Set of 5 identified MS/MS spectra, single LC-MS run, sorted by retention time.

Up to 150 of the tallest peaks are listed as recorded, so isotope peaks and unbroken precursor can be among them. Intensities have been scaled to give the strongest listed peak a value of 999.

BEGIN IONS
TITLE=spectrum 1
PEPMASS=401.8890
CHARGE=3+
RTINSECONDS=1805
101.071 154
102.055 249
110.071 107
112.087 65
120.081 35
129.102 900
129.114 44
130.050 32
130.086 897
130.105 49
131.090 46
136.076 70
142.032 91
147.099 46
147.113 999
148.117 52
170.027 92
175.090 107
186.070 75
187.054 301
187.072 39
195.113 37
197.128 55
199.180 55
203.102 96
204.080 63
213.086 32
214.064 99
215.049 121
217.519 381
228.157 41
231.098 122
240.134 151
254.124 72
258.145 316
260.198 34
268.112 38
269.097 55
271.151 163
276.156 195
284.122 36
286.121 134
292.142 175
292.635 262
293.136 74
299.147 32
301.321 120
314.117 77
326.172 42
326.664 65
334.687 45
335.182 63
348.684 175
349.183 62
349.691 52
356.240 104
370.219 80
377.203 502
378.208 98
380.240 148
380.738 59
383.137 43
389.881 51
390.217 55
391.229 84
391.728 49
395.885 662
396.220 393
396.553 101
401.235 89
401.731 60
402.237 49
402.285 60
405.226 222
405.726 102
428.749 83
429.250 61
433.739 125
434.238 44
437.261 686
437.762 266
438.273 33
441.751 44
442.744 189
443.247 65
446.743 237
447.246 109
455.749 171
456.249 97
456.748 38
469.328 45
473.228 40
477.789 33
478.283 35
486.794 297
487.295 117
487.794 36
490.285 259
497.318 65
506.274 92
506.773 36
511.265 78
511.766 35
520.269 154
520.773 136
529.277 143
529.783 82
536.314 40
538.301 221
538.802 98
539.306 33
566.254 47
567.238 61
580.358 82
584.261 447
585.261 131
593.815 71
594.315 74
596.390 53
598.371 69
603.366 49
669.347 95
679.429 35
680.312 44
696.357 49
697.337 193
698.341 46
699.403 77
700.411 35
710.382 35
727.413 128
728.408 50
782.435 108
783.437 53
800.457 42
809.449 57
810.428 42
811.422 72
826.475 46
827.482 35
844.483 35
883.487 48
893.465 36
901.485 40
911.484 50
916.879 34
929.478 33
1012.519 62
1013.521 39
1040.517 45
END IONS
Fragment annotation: 147.113 = y1, 276.156 = y2, 377.203 = y3, 490.285 = y4, 603.366 = y5, 380.240 = y6++, 437.261 = y7++, 486.794 = y8++, 538.301 = y9++, 529.277 = b9++, 129.102 = y1-H2O, 130.086 = y1-NH3, 258.145 = y2-H2O, 428.749 = y7-NH3++, 477.789 = y8-H2O++, 478.283 = y8-NH3++, 214.064 = b2-H2O, 215.049 = b2-NH3, 314.117 = b3-NH3, 584.261 = b5-NH3, 292.142 = b5-H2O++, 292.635 = b5-NH3++, 696.357 = b6-H2O, 697.337 = b6-NH3, 348.684 = b6-H2O++, 809.449 = b7-H2O, 810.428 = b7-NH3, 405.226 = b7-H2O++, 911.484 = b8-NH3, 455.749 = b8-H2O++, 1040.517 = b9-NH3, 520.269 = b9-H2O++, 101.071 = a1, 204.080 = a2, 395.885 = precursor-H2O+++, 203.102 = internal-TE-CO, 213.086 = internal-TE-H2O, 231.098 = internal-TE, 271.151 = internal-NR, 370.219 = internal-VNR, 473.228 = internal-CVNR, 497.318 = internal-NRII, 102.055 = imm(E), 112.087 = imm(R-NH3), 129.114 = imm(R), 131.090 = y1-NH3 13C, 148.117 = y1 13C, 293.136 = b5-NH3++ 13C, 349.183 = b6-H2O++ 13C, 378.208 = y3 13C, 380.738 = y6++ 13C, 396.220 = precursor-H2O+++ 13C, 396.553 = precursor-H2O+++ 13C2, 405.726 = b7-H2O++ 13C, 429.250 = y7-NH3++ 13C, 437.762 = y7++ 13C, 456.249 = b8-H2O++ 13C, 456.748 = b8-H2O++ 13C2, 487.295 = y8++ 13C, 487.794 = y8++ 13C2, 520.773 = b9-H2O++ 13C, 529.783 = b9++ 13C, 538.802 = y9++ 13C, 539.306 = y9++ 13C2, 585.261 = b5-NH3 13C, 698.341 = b6-NH3 13C
Proposed peptide: QCVNRIITEK (near certain, 99%)
Modified residues: none
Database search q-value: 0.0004
Precursor neutral mass: 1202.645 Da

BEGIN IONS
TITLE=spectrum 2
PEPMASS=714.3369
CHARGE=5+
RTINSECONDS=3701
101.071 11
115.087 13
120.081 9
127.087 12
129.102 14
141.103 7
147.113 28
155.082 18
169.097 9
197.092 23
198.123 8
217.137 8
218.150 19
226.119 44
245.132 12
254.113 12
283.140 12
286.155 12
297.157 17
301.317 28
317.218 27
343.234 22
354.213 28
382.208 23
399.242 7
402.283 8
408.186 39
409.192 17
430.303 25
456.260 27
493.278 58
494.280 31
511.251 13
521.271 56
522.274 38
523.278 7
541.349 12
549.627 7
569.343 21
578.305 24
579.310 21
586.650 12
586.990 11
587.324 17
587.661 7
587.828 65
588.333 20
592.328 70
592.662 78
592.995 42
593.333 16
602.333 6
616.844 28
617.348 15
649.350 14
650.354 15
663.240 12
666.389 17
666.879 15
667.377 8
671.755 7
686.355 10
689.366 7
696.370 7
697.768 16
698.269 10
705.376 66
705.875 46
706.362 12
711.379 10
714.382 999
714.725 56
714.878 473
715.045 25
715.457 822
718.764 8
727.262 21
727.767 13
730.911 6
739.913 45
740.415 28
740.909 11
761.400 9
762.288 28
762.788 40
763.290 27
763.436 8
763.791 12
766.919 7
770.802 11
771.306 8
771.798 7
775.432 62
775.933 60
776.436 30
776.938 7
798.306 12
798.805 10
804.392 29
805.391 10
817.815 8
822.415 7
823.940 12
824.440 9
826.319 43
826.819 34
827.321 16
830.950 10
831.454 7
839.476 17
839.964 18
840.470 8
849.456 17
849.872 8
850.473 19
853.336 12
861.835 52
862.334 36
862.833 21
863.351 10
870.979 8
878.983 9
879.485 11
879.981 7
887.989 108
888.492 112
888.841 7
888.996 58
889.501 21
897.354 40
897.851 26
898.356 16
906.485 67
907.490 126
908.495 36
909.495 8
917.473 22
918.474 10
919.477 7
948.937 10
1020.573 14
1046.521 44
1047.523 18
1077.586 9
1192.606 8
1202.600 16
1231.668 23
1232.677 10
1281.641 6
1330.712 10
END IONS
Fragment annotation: 147.113 = y1, 402.283 = y3, 616.844 = y10++, 739.913 = y12++, 775.432 = y13++, 887.989 = y15++, 592.328 = y15+++, 697.768 = b13++, 762.288 = b14++, 826.319 = b15++, 861.835 = b16++, 897.354 = b17++, 129.102 = y1-H2O, 730.911 = y12-H2O++, 766.919 = y13-NH3++, 830.950 = y14-NH3++, 878.983 = y15-H2O++, 888.841 = b17-NH3++, 297.157 = internal-APQ, 101.071 = imm(Q), 120.081 = imm(F), 592.662 = y15+++ 13C, 592.995 = y15+++ 13C2, 593.333 = y15+++ 13C3, 617.348 = y10++ 13C, 698.269 = b13++ 13C, 740.415 = y12++ 13C, 762.788 = b14++ 13C, 763.290 = b14++ 13C2, 763.791 = b14++ 13C3, 775.933 = y13++ 13C, 776.436 = y13++ 13C2, 776.938 = y13++ 13C3, 826.819 = b15++ 13C, 827.321 = b15++ 13C2, 831.454 = y14-NH3++ 13C, 862.334 = b16++ 13C, 862.833 = b16++ 13C2, 879.485 = y15-H2O++ 13C, 879.981 = y15-H2O++ 13C2, 888.492 = y15++ 13C, 888.996 = y15++ 13C2, 889.501 = y15++ 13C3, 897.851 = b17++ 13C, 898.356 = b17++ 13C2
Proposed peptide: TPHGTSEEGHCEEEQAAPQAFVFGQNLRDRVK (very likely, 90%)
Modified residues: none
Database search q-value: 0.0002
Precursor neutral mass: 3566.648 Da

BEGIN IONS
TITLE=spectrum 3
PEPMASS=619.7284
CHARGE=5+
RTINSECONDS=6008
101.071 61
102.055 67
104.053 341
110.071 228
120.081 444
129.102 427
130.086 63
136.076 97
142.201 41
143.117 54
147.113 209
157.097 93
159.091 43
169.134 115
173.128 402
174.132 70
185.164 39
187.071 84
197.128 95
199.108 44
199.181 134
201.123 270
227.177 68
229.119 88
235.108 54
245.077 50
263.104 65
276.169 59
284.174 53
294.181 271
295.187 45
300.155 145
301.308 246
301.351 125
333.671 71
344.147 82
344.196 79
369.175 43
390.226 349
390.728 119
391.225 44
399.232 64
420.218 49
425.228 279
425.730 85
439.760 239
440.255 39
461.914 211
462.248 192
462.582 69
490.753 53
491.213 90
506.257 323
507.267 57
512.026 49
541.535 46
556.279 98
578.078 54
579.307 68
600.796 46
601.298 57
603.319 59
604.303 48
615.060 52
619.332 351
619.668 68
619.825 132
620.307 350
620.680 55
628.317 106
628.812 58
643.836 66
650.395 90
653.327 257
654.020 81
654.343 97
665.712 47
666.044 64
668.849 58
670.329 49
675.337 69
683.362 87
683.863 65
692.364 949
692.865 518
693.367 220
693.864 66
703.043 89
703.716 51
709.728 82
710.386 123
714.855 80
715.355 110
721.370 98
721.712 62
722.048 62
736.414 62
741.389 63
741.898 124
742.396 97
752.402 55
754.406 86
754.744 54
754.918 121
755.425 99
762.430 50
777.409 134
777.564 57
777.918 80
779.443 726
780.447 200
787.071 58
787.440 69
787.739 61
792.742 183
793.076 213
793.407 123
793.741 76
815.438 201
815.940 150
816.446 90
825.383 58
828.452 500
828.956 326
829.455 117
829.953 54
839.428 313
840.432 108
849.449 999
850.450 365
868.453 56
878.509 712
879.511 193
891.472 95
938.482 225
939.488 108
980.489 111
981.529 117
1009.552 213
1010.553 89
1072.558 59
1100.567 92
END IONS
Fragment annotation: 147.113 = y1, 284.174 = y2, 579.307 = y10++, 643.836 = y11++, 692.364 = y12++, 461.914 = y12+++, 741.898 = y13++, 777.409 = y14++, 891.472 = y16++, 399.232 = b3, 710.386 = b6, 839.428 = b7, 420.218 = b7++, 938.482 = b8, 600.796 = b10++, 714.855 = b12++, 129.102 = y1-H2O, 130.086 = y1-NH3, 683.362 = y12-H2O++, 300.155 = internal-DLA, 344.147 = internal-VDE, 491.213 = internal-DEVF, 102.055 = imm(E), 110.071 = imm(H), 120.081 = imm(F), 462.248 = y12+++ 13C, 462.582 = y12+++ 13C2, 601.298 = b10++ 13C, 683.863 = y12-H2O++ 13C, 692.865 = y12++ 13C, 693.367 = y12++ 13C2, 693.864 = y12++ 13C3, 715.355 = b12++ 13C, 742.396 = y13++ 13C, 777.918 = y14++ 13C, 840.432 = b7 13C, 939.488 = b8 13C
Proposed peptide: LREPVDEVFDLDLAVPETTRLDSSLHK (near certain, 99%)
Modified residues: none
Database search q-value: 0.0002
Precursor neutral mass: 3093.606 Da

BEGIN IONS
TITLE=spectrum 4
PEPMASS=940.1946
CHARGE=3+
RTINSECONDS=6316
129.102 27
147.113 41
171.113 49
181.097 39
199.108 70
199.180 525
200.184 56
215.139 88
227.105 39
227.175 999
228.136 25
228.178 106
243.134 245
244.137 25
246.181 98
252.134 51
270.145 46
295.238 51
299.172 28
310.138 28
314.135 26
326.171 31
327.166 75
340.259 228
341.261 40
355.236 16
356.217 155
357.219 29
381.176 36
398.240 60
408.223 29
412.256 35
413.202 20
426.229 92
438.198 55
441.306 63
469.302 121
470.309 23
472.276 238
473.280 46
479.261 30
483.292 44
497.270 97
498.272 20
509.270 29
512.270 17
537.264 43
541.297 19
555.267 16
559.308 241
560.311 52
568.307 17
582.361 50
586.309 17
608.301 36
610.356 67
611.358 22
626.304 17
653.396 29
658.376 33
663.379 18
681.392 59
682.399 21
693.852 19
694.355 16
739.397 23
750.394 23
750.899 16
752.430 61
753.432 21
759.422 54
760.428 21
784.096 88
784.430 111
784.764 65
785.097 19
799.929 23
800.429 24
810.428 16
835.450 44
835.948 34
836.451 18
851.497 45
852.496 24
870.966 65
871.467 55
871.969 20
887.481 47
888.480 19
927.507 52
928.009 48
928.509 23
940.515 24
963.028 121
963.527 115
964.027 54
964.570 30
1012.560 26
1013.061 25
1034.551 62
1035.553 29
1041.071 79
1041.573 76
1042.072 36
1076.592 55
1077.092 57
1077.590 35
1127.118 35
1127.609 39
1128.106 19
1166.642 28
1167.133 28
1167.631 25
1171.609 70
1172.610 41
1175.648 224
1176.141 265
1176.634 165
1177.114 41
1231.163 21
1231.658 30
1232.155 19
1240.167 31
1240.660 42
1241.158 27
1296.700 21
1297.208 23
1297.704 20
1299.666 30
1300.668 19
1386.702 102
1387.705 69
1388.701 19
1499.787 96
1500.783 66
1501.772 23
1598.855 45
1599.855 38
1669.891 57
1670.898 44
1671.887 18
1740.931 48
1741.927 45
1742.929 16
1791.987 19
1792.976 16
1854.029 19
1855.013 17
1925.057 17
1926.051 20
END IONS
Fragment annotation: 147.113 = y1, 246.181 = y2, 472.276 = y4, 559.308 = y5, 658.376 = y6, 759.422 = y7, 887.481 = y8, 1034.551 = y9, 1171.609 = y10, 586.309 = y10++, 1299.666 = y11, 1386.702 = y12, 693.852 = y12++, 1499.787 = y13, 750.394 = y13++, 1598.855 = y14, 799.929 = y14++, 1669.891 = y15, 835.450 = y15++, 1740.931 = y16, 870.966 = y16++, 927.507 = y17++, 1925.057 = y18, 963.028 = y18++, 1012.560 = y19++, 1041.071 = y20++, 1076.592 = y21++, 1127.118 = y22++, 1175.648 = y23++, 1240.167 = y24++, 1296.700 = y25++, 227.175 = b2, 340.259 = b3, 469.302 = b4, 129.102 = y1-H2O, 541.297 = y5-H2O, 509.270 = y9-NH3++, 1166.642 = y23-H2O++, 1231.163 = y24-H2O++, 199.180 = a2, 441.306 = a4, 171.113 = internal-VA, 181.097 = internal-PT-H2O, 199.108 = internal-PT, 215.139 = internal-IE-CO, 227.105 = internal-EP, 228.136 = internal-AGV, 243.134 = internal-IE, 252.134 = internal-PTA-H2O, 270.145 = internal-PTA, 299.172 = internal-AGVA, 314.135 = internal-SPE, 326.171 = internal-PEV, 327.166 = internal-PTAG, 355.236 = internal-VALA, 356.217 = internal-LIE, 413.202 = internal-VSPE, 497.270 = internal-PTAGVA, 200.184 = a2 13C, 228.178 = b2 13C, 244.137 = internal-IE 13C, 341.261 = b3 13C, 357.219 = internal-LIE 13C, 470.309 = b4 13C, 473.280 = y4 13C, 498.272 = internal-PTAGVA 13C, 560.311 = y5 13C, 694.355 = y12++ 13C, 750.899 = y13++ 13C, 760.428 = y7 13C, 800.429 = y14++ 13C, 835.948 = y15++ 13C, 836.451 = y15++ 13C2, 871.467 = y16++ 13C, 871.969 = y16++ 13C2, 888.480 = y8 13C, 928.009 = y17++ 13C, 928.509 = y17++ 13C2, 963.527 = y18++ 13C, 964.027 = y18++ 13C2, 1013.061 = y19++ 13C, 1035.553 = y9 13C, 1041.573 = y20++ 13C, 1042.072 = y20++ 13C2, 1077.092 = y21++ 13C, 1077.590 = y21++ 13C2, 1172.610 = y10 13C, 1176.141 = y23++ 13C, 1176.634 = y23++ 13C2, 1231.658 = y24-H2O++ 13C, 1232.155 = y24-H2O++ 13C2, 1240.660 = y24++ 13C, 1241.158 = y24++ 13C2, 1297.208 = y25++ 13C, 1297.704 = y25++ 13C2, 1300.668 = y11 13C, 1387.705 = y12 13C, 1388.701 = y12 13C2, 1500.783 = y13 13C, 1599.855 = y14 13C, 1670.898 = y15 13C, 1671.887 = y15 13C2, 1741.927 = y16 13C, 1742.929 = y16 13C2, 1926.051 = y18 13C
Proposed peptide: LLIEPTAGVALAAVLSQHFQTVSPEVK (near certain, 99%)
Modified residues: none
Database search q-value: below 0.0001
Precursor neutral mass: 2817.562 Da

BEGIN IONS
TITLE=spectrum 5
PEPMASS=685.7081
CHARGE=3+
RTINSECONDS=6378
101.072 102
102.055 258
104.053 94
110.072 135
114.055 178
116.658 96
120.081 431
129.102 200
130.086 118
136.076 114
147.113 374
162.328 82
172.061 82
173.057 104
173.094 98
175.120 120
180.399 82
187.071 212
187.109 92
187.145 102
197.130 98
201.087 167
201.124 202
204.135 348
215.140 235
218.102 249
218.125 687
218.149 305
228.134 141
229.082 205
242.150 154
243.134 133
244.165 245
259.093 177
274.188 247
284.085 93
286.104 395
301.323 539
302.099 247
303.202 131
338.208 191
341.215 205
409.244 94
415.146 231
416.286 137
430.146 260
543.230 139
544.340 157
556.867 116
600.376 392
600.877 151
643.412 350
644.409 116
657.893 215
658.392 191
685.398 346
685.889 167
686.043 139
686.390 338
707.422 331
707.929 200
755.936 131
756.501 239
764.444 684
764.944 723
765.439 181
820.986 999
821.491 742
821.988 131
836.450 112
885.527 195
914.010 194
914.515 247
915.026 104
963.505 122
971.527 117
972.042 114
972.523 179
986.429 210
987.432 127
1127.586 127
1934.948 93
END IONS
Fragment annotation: 175.120 = y1, 274.188 = y2, 556.867 = y9++, 600.376 = y10++, 657.893 = y11++, 707.422 = y12++, 764.444 = y13++, 820.986 = y14++, 885.527 = y15++, 914.010 = y16++, 971.527 = y17++, 114.055 = b1, 229.082 = b2, 286.104 = b3, 415.146 = b4, 755.936 = y13-NH3++, 201.087 = a2, 284.085 = internal-DGE-H2O, 302.099 = internal-DGE, 102.055 = imm(E), 600.877 = y10++ 13C, 658.392 = y11++ 13C, 707.929 = y12++ 13C, 764.944 = y13++ 13C, 765.439 = y13++ 13C2, 821.491 = y14++ 13C, 821.988 = y14++ 13C2, 914.515 = y16++ 13C
Proposed peptide: (ac)-ADGELNVDSLITRLLEVR (near certain, 99%)
Modified residues: acetylation on the N-terminus
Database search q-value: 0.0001
Precursor neutral mass: 2054.102 Da

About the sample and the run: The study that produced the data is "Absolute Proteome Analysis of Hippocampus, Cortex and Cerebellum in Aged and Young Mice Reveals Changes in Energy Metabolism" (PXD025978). The analysed material came from Mus musculus. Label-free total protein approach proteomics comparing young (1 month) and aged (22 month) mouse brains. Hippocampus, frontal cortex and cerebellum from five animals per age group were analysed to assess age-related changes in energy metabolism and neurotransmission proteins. Digestion enzyme: trypsin. Spectra were recorded on Q Exactive HF using HCD fragmentation.